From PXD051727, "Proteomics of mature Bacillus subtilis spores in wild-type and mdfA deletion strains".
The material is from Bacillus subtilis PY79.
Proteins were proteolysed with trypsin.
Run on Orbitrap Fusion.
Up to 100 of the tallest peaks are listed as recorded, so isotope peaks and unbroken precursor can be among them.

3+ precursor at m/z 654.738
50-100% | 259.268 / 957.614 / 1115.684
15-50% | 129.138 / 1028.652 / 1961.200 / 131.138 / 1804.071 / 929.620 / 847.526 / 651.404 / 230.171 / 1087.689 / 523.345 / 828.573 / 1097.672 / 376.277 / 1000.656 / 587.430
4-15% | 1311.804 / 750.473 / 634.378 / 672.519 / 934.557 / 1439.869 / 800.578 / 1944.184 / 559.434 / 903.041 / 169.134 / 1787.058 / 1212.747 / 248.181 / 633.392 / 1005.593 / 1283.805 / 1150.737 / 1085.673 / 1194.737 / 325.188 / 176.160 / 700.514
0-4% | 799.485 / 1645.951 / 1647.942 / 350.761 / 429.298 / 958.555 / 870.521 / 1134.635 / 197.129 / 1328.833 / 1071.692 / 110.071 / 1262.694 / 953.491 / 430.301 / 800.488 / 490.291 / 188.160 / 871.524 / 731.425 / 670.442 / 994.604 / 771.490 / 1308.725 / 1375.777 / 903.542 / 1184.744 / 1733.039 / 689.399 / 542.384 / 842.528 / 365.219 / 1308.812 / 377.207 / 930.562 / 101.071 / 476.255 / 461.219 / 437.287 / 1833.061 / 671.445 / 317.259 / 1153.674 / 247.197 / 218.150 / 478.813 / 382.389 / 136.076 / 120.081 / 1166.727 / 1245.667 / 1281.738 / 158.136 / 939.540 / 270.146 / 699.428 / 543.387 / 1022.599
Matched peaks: {"957.61": "b4", "1115.68": "b6", "129.14": "tag reporter", "1028.65": "b5", "131.14": "tag reporter", "929.62": "a4", "847.53": "y5", "651.40": "y3", "230.17": "whole tag", "1087.69": "a6", "523.35": "y2", "828.57": "b3", "1097.67": "b6-18", "376.28": "y1", "1000.66": "a5", "587.43": "b1", "1311.80": "b8", "750.47": "y4", "634.38": "y3-17", "672.52": "a2", "934.56": "y6", "1439.87": "b9", "800.58": "a3", "559.43": "a1", "169.13": "int PV-28", "1212.75": "b7", "633.39": "y3-18", "1005.59": "y7", "1283.81": "a8", "1194.74": "b7-18", "325.19": "int PVQ", "700.51": "b2", "350.76": "b2^2", "1134.64": "y8", "197.13": "int PV", "1262.69": "y9", "1375.78": "y10", "1184.74": "a7", "101.07": "Imm-Q", "120.08": "Imm-F", "1245.67": "y9-17"}
Top hit: [+229.1629]-K[+229.1629]IQEASPVQFK[+229.1629], firm
Matched intensity: 68% | Cleavages seen: 10 of 10 | Organism: Bacillus subtilis | Neutral mass: 1961.192 Da | Order taken from the database: none